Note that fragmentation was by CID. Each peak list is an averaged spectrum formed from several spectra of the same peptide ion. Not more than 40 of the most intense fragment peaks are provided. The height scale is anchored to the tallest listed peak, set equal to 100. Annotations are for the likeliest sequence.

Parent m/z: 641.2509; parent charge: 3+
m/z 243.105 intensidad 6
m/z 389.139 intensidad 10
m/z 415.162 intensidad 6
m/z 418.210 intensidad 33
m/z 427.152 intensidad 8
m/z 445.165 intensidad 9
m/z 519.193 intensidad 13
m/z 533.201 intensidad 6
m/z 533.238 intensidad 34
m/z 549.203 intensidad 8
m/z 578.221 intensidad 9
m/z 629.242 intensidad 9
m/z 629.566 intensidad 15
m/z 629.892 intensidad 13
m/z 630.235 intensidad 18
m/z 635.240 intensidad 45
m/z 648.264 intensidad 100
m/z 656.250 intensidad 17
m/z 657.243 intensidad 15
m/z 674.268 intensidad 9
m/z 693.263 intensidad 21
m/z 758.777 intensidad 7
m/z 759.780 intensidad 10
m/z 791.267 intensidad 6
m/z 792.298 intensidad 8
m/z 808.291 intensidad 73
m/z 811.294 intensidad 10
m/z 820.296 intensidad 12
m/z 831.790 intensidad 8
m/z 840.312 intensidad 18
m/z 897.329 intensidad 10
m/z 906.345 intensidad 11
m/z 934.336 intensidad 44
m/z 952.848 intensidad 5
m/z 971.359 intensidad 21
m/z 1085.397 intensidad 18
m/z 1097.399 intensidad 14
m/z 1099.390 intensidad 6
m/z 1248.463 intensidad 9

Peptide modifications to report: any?
Yep: carbamidomethylation on C9.

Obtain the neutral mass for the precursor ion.
1920.731 Da [(m/z − 1.00728) × 3].

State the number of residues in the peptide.
14 residues.

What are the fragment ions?
243.105	b2
389.139	b3-NH3
415.162	internal-HYN
418.210	y3
519.193	b4-H2O
533.238	y4
549.203	b8-NH3++
578.221	internal-HYNY
635.240	prec-H2O+++
648.264	y5
656.250	b5-H2O
657.243	b5-NH3
674.268	b5
693.263	y10++
758.777	y11++
791.267	y6-NH3
808.291	y6
820.296	b6-NH3
831.790	y12-NH3++
840.312	y12++
897.329	y13++
934.336	b7-NH3
971.359	y7
1085.397	y8
1097.399	b8-NH3
1248.463	y9

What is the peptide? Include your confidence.
QNYMHYNYC[Carbamidomethyl]DDGWR, probability 99%

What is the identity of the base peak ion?
m/z 648.264 is due to y5, that is, the last 5 residues (DDGWR), charge 1+.

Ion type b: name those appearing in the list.
b2 and b5.

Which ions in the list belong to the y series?
y3, y4, y5, y6, y7, y8, y9, y10, y11, y12 and y13.